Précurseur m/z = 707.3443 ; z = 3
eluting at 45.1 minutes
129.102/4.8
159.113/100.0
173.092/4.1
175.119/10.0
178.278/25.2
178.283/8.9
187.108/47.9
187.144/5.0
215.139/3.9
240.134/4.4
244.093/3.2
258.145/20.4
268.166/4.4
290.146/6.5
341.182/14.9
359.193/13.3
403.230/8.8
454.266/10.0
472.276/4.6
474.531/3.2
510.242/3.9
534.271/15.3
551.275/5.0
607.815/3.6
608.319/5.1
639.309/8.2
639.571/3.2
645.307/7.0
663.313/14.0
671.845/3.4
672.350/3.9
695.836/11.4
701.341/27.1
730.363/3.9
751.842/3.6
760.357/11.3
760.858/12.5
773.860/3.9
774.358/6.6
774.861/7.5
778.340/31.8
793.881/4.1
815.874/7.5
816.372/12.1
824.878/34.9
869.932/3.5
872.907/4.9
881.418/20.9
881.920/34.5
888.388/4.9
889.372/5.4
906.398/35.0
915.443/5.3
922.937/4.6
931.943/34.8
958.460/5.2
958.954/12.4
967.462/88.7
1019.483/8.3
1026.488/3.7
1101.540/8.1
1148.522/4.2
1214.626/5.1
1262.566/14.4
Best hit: SVATIEEKNELQDEMIDR [confident]
PTMs: none
Molecular formula: C87H146N24O35S
Mass error: +0.4 ppm
Explained intensity: 90%
Cleavages seen: 16 of 17
Matched peaks:
y1 175.119
y2 290.146
y3 403.230
y4 534.271
y5 663.313
y6 778.340
y7 906.398
y8 1019.483
y8^2+ 510.242
y9 1148.522
y10 1262.566
y11^2+ 695.836
y12^2+ 760.357
y13^2+ 824.878
y14^2+ 881.418
y15^2+ 931.943
y16^2+ 967.462
b2 187.108
b3 258.145
b4 359.193
b5 472.276
b7 730.363
b10 1101.540
b10^2+ 551.275
b11 1214.626
b11^2+ 607.815
b12^2+ 671.845
b14^2+ 793.881
y5-18 645.307
y7-18 888.388
y7-17 889.372
y12-17^2+ 751.842
y13-18^2+ 815.874
y13-17^2+ 816.372
y14-17^2+ 872.907
y15-18^2+ 922.937
y16-18^2+ 958.460
y16-17^2+ 958.954
b3-18 240.134
b4-18 341.182
b5-18 454.266
a2 159.113
prec-18^3+ 701.341
AT internal 173.092
TI-28 internal 187.144
TI internal 215.139
NE internal 244.093
b11^2+ 13C 608.319
b12^2+ 13C 672.350
y12^2+ 13C 760.858
y14^2+ 13C 881.920

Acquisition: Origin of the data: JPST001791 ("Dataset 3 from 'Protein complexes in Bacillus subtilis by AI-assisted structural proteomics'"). The sample material stems from Bacillus subtilis subsp. subtilis str. 168. Sample conditions: strain: 168; material: cells, soluble proteome; treatment: in-cell crosslinking with DSSO; extract: crosslinked peptides enriched by cation exchange and size exclusion chromatography. Proteolysis: trypsin. Instrument | Orbitrap Fusion Lumos.